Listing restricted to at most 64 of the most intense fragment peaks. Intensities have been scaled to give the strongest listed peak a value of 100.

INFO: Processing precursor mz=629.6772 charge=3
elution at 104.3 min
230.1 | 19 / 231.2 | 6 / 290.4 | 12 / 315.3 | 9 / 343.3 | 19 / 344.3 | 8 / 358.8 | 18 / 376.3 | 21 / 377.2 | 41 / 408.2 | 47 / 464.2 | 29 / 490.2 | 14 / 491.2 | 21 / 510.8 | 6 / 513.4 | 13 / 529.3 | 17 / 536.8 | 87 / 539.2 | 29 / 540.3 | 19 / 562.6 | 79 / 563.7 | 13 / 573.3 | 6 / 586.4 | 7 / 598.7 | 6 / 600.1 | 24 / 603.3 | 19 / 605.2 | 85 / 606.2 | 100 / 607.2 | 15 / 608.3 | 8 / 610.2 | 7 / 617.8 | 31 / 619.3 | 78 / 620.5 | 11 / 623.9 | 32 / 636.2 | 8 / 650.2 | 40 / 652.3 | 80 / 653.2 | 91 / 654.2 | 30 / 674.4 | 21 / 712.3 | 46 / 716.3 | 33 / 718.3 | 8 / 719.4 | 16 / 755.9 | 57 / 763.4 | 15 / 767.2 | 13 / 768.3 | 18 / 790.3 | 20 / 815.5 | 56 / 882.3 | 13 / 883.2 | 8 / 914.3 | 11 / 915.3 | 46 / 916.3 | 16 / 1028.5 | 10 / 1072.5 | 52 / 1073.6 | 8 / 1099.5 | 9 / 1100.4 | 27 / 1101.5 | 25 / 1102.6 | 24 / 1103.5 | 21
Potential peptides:
#1 [TMT6plex]-TEQQVPLVLWSSDR (near certain)
Modified residues: a TMT 6/10/11-plex tag on the N-terminus
Monoisotopic mass: 1886.0101 Da
Explained intensity: 39%
Taxon: Mus musculus
Measured neutral mass: 1886.010 Da
Specificity: one end was not made by the enzyme
Fragment ions: y2 at 290.4; y3 at 377.2; y4 at 464.2; y5 at 650.2; y6 at 763.4; y9 at 1072.5; y9++ at 536.8; y10++ at 586.4; b4 at 716.3; b5 at 815.5; b7++ at 513.4; b8++ at 562.6; b9++ at 619.3; b10++ at 712.3; b11++ at 755.9; b9-H2O++ at 610.2; prec-H2O+++ at 623.9; y9 isotope at 1073.6

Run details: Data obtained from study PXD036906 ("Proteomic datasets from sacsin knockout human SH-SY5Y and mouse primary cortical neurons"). Taxon: Mus musculus. The digesting enzyme was trypsin. Dissociation method: CID. The fragment scans are low resolution (about ±0.5 m/z).